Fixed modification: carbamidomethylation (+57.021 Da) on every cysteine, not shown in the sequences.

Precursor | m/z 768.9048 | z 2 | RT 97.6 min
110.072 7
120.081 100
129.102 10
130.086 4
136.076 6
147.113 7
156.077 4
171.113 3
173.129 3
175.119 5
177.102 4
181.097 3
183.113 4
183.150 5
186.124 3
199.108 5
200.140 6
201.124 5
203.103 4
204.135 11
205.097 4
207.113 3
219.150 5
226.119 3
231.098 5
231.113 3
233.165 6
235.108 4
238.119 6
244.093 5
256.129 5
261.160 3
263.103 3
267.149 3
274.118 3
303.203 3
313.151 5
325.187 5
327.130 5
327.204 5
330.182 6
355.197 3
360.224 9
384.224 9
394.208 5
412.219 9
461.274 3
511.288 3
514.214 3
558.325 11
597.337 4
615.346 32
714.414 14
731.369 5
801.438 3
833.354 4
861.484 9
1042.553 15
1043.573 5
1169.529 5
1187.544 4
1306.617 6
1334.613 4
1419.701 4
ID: ISFFPTISSGPIDR 60% / anything else 40%
Marked peaks:
120.081  immonium F
173.129  a2+
175.119  y1+
183.113  b2-H2O+
201.124  b2+
330.182  b3-H2O+
355.197  int SGPI
731.369  y7+
1042.553  y10+

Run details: The sample originates from Staphylococcus aureus. Sample conditions: strain: SA191REV (sequence type 239); material: cells; medium: LB. Protease for the digest: trypsin. Which instrument? Q Exactive HF.